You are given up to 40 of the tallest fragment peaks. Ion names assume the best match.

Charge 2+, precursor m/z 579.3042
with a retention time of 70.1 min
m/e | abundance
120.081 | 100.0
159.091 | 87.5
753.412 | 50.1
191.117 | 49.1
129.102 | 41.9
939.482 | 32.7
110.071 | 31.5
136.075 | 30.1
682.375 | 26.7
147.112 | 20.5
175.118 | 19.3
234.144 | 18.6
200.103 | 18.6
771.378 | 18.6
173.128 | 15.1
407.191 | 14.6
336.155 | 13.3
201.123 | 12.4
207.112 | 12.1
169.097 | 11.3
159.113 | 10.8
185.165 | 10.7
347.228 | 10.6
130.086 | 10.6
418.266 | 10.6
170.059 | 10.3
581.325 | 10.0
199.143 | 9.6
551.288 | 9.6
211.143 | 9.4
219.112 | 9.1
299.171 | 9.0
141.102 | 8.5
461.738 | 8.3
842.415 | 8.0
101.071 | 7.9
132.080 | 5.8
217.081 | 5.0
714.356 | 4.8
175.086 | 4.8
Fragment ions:
147.112 y1
234.144 y2
347.228 y3
418.266 y4
581.325 y5
682.375 y6
753.412 y7
939.482 y8
219.112 b2
129.102 y1-H2O
130.086 y1-NH3
461.738 y8-NH3²⁺
191.117 a2
173.128 int(IS-CO)
201.123 int(IS)
336.155 int(ATY)
407.191 int(ATYA)
120.081 Imm-F
136.075 Imm-Y
159.091 Imm-W
Shortlist:
#1 AFWATYAISK: very high, 99%
Formula: C57H80N12O14
Theoretical neutral mass: 1156.5917 Da
Precursor mass error: +1.9 ppm
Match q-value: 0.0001
From protein: Oxidoreductase, short-chain dehydrogenase/reductase family (VC_1059, Q9KT46)
Position in protein: 160-169
Taxon: Vibrio cholerae
Observed mass: 1156.594 Da
Residues whose order the peaks leave open: A1-F2

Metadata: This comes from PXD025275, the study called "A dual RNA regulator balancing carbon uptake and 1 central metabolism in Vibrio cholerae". In terms of species, the sample is from Vibrio cholerae O1 biovar El Tor str. N16961. The proteins were cleaved with trypsin. Instrument: Q Exactive Plus; fragmentation: HCD.